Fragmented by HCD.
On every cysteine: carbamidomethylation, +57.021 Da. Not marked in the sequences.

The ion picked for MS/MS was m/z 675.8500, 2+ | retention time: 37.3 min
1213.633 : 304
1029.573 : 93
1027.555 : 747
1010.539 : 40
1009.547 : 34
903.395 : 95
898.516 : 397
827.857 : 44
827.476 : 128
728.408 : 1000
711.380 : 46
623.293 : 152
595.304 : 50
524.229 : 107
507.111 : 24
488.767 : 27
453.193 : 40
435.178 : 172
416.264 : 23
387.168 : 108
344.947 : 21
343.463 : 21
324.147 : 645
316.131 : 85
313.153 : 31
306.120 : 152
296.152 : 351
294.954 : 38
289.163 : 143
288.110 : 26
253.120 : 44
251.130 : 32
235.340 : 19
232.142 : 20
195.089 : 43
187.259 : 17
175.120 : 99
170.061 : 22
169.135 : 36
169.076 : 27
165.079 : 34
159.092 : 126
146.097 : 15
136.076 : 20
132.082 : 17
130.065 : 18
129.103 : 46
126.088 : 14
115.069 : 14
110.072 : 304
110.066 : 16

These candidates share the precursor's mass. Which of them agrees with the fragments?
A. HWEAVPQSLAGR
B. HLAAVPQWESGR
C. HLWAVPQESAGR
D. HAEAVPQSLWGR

Answer: A

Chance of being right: 99%
Peak annotations: 728.408 [y7] | 1027.555 [y10] | 324.147 [b2] | 898.516 [y9] | 296.152 [a2] | 1213.633 [y11] | 110.072 [immonium H] | 435.178 [b3-H2O] | 623.293 [b5] | 827.476 [y8] | 159.092 [immonium W] | 387.168 [internal-WEA] | 524.229 [b4] | 175.120 [y1] | 316.131 [internal-WE] | 595.304 [a5] | 711.380 [y7-NH3] | 1010.539 [y10-NH3] | 453.193 [b3] | 1009.547 [y10-H2O] | 313.153 [internal-PQS] | 416.264 [y4] | 232.142 [y2]